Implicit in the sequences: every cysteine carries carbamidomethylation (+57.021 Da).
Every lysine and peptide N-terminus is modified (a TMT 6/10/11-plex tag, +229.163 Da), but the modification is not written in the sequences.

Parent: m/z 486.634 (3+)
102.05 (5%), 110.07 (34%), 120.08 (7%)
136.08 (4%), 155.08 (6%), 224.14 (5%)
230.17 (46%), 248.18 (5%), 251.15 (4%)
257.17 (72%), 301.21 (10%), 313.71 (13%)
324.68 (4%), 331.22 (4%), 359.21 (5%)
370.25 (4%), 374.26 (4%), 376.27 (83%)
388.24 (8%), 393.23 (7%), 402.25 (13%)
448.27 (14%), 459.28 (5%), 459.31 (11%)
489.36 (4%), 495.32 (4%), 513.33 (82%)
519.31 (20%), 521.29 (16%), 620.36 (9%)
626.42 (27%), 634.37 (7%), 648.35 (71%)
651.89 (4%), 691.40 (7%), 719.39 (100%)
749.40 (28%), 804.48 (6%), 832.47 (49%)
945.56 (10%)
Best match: AFAEALLHK 99%
Chemical formula: C63[13C]8H114N14[15N]2O16 | Backbone bonds with an ion: 8 of 8 | Protein's organism: Felis catus | Neutral mass: 1456.880 Da
Ions assigned:
102.05 (5%) [E immonium], 110.07 (34%) [H immonium], 120.08 (7%) [F immonium]
136.08 (4%) [none], 155.08 (6%) [none], 224.14 (5%) [none]
230.17 (46%) [intact tag], 248.18 (5%) [none], 251.15 (4%) [LH internal]
257.17 (72%) [y2++], 301.21 (10%) [b1], 313.71 (13%) [y3++]
324.68 (4%) [none], 331.22 (4%) [none], 359.21 (5%) [none]
370.25 (4%) [y4++], 374.26 (4%) [none], 376.27 (83%) [y1]
388.24 (8%) [none], 393.23 (7%) [none], 402.25 (13%) [none]
448.27 (14%) [b2], 459.28 (5%) [none], 459.31 (11%) [none]
489.36 (4%) [none], 495.32 (4%) [y2-H2O], 513.33 (82%) [y2]
519.31 (20%) [b3], 521.29 (16%) [none], 620.36 (9%) [a4]
626.42 (27%) [y3], 634.37 (7%) [none], 648.35 (71%) [b4]
651.89 (4%) [none], 691.40 (7%) [a5], 719.39 (100%) [b5]
749.40 (28%) [none], 804.48 (6%) [a6], 832.47 (49%) [b6]
945.56 (10%) [b7]

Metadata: The sample was taken from Felis catus. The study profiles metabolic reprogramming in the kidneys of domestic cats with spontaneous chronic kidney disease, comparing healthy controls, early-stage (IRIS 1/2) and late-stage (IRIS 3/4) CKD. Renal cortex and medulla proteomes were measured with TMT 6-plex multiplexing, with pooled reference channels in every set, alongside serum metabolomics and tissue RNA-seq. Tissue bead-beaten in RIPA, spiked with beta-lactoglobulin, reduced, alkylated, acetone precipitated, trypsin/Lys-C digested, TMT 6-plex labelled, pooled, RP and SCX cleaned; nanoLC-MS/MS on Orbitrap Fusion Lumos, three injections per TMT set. Digested with trypsin. The mass spectrometer was Orbitrap Fusion Lumos.